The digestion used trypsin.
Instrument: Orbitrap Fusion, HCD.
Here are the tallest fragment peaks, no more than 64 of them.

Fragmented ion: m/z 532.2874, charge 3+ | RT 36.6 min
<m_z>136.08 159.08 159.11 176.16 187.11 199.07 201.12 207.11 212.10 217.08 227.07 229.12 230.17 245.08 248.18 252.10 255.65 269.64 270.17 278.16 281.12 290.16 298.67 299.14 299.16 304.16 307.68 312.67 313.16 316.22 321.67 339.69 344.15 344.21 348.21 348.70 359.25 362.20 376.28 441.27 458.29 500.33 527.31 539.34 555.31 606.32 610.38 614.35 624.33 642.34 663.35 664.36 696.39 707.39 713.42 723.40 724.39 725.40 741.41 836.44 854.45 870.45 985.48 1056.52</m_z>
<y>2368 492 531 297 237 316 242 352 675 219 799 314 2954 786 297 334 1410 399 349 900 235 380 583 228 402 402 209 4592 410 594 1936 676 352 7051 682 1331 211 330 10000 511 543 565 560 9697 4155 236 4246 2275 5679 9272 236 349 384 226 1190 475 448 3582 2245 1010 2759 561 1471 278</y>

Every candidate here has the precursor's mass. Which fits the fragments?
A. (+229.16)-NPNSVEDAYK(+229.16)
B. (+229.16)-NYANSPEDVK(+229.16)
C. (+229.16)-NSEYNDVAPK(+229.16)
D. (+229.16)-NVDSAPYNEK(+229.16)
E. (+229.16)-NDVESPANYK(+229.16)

The peptide is (+229.16)-NPNSVEDAYK(+229.16) (A). b and y ions matched to peaks: 14 for A, 2 for B, 2 for C, 2 for D and 5 for E.

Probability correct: 99%
Assignments: 376.28 [y(1)+], 539.34 [y(2)+], 270.17 [y(2)++], 610.38 [y(3)+], 725.40 [y(4)+], 854.45 [y(5)+], 344.21 [b(1)+], 441.27 [b(2)+], 555.31 [b(3)+], 642.34 [b(4)+], 741.41 [b(5)+], 870.45 [b(6)+], 985.48 [b(7)+], 1056.52 [b(8)+], 359.25 [y(1)-NH3+], 707.39 [y(4)-H2O+], 836.44 [y(5)-H2O+], 624.33 [b(4)-H2O+], 723.40 [b(5)-H2O+], 724.39 [b(5)-NH3+], 316.22 [a(1)+], 527.31 [a(3)+], 614.35 [a(4)+], 713.42 [a(5)+], 159.11 [int(SV-CO)], 187.11 [int(SV)], 201.12 [int(VE-CO)], 212.10 [int(PN)], 217.08 [int(ED-CO)], 227.07 [int(ED-H2O)], 229.12 [int(VE)], 245.08 [int(ED)], 281.12 [int(PNS-H2O)], 299.14 [int(PNS)], 344.15 [int(VED)], 136.08 [Imm-Y], 230.17 [whole tag]